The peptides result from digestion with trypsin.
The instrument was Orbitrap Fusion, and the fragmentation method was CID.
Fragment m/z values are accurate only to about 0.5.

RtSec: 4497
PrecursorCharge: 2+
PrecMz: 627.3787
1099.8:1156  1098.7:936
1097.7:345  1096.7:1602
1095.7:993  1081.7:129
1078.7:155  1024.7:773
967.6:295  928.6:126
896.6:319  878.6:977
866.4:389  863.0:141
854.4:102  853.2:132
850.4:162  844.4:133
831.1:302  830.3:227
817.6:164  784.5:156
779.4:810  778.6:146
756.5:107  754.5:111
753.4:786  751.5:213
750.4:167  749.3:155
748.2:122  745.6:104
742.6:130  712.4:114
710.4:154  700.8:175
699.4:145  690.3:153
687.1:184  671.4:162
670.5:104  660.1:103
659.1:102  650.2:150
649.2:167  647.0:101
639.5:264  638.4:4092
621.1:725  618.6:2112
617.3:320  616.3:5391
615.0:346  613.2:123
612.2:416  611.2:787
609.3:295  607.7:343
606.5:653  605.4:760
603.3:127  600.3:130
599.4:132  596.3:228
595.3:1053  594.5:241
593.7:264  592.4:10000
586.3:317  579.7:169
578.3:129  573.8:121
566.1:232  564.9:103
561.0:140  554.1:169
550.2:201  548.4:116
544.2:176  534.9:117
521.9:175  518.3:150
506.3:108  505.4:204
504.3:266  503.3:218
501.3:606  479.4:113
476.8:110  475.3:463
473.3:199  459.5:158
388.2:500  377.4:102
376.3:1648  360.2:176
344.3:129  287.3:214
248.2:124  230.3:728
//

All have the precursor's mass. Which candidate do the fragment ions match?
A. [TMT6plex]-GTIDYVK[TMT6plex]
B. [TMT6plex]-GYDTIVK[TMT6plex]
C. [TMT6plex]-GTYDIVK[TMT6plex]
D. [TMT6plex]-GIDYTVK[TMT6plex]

The peptide is [TMT6plex]-GTIDYVK[TMT6plex] (A). Looking at matched b and y ions, we get 12 for A, 7 for B, 8 for C and 7 for D.

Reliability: near certain
Annotation:
287.3 → b1
376.3 → y1
377.4 → y1 isotope
388.2 → b2
475.3 → y2
501.3 → b3
616.3 → b4
617.3 → b4 isotope
618.6 → p-H2O++
638.4 → y3
639.5 → y3 isotope
751.5 → a5
753.4 → y4
754.5 → y4 isotope
779.4 → b5
866.4 → y5
878.6 → b6
967.6 → y6